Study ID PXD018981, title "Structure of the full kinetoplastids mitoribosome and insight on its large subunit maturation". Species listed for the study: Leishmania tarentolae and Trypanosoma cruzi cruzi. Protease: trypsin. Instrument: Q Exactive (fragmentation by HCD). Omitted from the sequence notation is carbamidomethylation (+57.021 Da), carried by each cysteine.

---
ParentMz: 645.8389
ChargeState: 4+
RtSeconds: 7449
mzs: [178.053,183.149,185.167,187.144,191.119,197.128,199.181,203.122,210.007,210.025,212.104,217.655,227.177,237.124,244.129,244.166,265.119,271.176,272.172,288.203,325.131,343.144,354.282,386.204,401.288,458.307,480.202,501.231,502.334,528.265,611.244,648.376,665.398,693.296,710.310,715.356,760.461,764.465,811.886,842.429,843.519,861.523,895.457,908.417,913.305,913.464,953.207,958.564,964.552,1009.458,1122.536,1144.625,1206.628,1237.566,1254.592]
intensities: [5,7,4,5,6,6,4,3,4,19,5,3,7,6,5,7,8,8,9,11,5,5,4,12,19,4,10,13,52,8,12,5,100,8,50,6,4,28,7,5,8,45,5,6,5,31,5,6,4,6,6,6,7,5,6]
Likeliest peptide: NPMHMVPTTLDKADAPPVYTLLR, secure
Modifications: none | Formula: C115H186N30O33S2 | Monoisotopic mass: 2579.3240 Da | Mass error: +1.0 ppm | Bond coverage: 17 of 22 | From protein: Major vault protein-like protein (LtaPh_2102200, A0A640KGN1) | Taxon: Leishmania tarentolae | Precursor neutral mass: 2579.326 Da
Labelled peaks:
197.128,int VP
199.181,int LL-CO
212.104,b2
227.177,int LL
237.124,int YT-CO
244.129,int DK
265.119,int YT
271.176,y2-NH3
288.203,y2
325.131,b3-H2O
343.144,b3
386.204,int KADA
401.288,y3
480.202,b4
502.334,y4
528.265,int PTTLD
611.244,b5
648.376,y5-NH3
665.398,y5
710.310,b6
764.465,y6
811.886,b15^2
843.519,y7-H2O
861.523,y7
908.417,b8
958.564,y8
1009.458,b9
1122.536,b10
1144.625,y10
1237.566,b11